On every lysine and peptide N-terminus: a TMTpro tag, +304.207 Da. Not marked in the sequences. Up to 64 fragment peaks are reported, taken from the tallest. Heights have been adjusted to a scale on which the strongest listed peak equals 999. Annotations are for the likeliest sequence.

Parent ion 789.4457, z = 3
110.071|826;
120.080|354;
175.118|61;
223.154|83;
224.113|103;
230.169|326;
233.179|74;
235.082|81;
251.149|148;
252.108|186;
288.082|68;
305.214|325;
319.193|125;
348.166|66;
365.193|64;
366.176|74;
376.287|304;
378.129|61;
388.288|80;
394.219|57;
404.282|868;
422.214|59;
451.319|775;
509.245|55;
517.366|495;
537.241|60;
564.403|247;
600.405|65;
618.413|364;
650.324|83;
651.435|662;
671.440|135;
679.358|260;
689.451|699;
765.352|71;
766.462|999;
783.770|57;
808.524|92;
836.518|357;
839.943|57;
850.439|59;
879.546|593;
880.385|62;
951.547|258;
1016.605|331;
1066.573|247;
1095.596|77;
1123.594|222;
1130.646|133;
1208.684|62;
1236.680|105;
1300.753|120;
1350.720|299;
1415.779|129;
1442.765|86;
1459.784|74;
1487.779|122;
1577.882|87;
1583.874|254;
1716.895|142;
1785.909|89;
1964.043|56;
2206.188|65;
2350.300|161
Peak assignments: 110.071 (imm H), 120.080 (imm F), 223.154 (int(HL-28)), 224.113 (int(NH-28)), 251.149 (int(HL)), 252.108 (int(NH)), 288.082 (int(N[Deamidated]DG)), 305.214 (whole tag), 365.193 (int(LNH)), 366.176 (int(HLD)), 376.287 (a1), 378.129 (int(FN[Deamidated]D)), 404.282 (b1), 422.214 (int(GLNH)), 451.319 (y1), 517.366 (b2), 564.403 (y2), 600.405 (b3-18), 618.413 (b3), 651.435 (y3), 671.440 (b4-18), 689.451 (b4), 766.462 (y4), 783.770 (precursor-17^3), 808.524 (a5), 836.518 (b5), 879.546 (y5), 951.547 (b6), 1016.605 (y6), 1066.573 (b7), 1095.596 (a8), 1123.594 (b8), 1130.646 (y7), 1208.684 (a9), 1236.680 (b9), 1300.753 (y9), 1350.720 (b10), 1415.779 (y10), 1459.784 (a11), 1487.779 (b11), 1785.909 (b14-17)
Shortlist:
1) VITAFN[Deamidated]DGLNHLDSLK | 99%
Mods: deamidation on N6
Theoretical neutral mass: 2365.3139 Da
Error: +0.6 ppm
Explained intensity: 82%
Bond coverage: 15 of 15
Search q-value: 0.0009
Observed mass: 2365.315 Da

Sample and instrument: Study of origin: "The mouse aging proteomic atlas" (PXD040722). Sampled organism(s): Mus musculus. The sample: strain: C57BL/6J; genotype: wild type; mixed in run: ages 6, 15, 24 and 30 months. enzyme=trypsin. Instrument | Orbitrap Fusion Lumos.